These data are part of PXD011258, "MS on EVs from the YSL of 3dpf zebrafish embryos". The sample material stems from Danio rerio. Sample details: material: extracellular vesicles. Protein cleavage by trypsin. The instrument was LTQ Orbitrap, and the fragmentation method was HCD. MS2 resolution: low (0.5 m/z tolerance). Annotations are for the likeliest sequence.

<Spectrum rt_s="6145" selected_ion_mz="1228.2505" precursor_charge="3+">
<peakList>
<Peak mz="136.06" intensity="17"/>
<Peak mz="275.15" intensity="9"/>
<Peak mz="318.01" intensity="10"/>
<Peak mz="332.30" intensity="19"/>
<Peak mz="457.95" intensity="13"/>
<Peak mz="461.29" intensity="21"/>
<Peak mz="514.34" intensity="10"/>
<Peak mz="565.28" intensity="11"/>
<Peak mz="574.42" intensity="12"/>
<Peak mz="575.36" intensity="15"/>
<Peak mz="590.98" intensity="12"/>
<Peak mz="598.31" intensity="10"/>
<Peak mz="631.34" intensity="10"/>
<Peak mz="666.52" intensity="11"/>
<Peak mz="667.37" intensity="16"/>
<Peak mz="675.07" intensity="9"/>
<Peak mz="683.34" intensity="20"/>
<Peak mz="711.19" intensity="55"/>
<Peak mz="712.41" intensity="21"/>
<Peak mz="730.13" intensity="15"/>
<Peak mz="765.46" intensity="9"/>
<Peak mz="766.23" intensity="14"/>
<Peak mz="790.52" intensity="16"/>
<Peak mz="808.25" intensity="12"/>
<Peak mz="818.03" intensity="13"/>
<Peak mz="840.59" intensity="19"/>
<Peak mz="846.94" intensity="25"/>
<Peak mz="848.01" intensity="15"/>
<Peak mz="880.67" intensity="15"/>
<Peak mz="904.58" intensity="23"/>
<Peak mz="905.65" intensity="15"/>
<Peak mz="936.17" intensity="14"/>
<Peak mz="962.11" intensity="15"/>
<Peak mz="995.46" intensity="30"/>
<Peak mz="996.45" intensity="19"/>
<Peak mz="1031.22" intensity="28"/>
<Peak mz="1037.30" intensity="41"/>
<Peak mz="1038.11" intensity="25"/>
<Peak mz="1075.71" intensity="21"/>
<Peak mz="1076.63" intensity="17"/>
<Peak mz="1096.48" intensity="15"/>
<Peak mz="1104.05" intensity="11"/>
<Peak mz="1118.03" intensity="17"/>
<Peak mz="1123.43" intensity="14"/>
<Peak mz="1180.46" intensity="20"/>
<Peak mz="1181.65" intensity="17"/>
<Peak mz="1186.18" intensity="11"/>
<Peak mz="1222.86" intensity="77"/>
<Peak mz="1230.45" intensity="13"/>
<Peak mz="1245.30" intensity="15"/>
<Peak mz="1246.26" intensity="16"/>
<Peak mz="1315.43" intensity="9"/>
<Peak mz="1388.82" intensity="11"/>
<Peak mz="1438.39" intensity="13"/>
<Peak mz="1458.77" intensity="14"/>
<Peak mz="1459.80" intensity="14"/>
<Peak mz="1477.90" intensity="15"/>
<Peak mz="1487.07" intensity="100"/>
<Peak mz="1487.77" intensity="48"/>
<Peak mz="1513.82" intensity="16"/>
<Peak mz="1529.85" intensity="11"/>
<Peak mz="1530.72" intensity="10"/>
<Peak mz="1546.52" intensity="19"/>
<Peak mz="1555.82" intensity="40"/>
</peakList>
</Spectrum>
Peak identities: 1487.07 -> y28 2+; 711.19 -> b6; 1037.30 -> y29 3+; 995.46 -> y9; 846.94 -> y15 2+; 904.58 -> y16 2+; 461.29 -> b4; 683.34 -> a6; 1180.46 -> y11; 996.45 -> y9 13C; 332.30 -> b3; 136.06 -> immonium Y; 1118.03 -> y31 3+; 1181.65 -> y11 13C; 1245.30 -> y23 2+; 880.67 -> y8; 1123.43 -> y10; 1459.80 -> b27 2+; 1458.77 -> y13; 1438.39 -> y27 2+; 574.42 -> b5; 590.98 -> y11 2+; 1104.05 -> b21-H2O 2+; 1529.85 -> y14; 565.28 -> y5; 1530.72 -> y14 13C; 765.46 -> y7
Rank 1: FAIEIHPTGEVSSYTATADYAYDGKDDTVTFGLK [99%]
Modifications: none | Molecular formula: C166H244N38O57 | Precursor error: -1.8 ppm | Protein: Apolipoprotein Bb, tandem duplicate 1 isoform X1 (apobb.1, A0A8M2B7H0) | Species: Danio rerio | Neutral mass: 3681.730 Da | Residues the ladder does not order: F1-I3, T8-V11, S12-A18, Y22-D23, T28-V29, T30-K34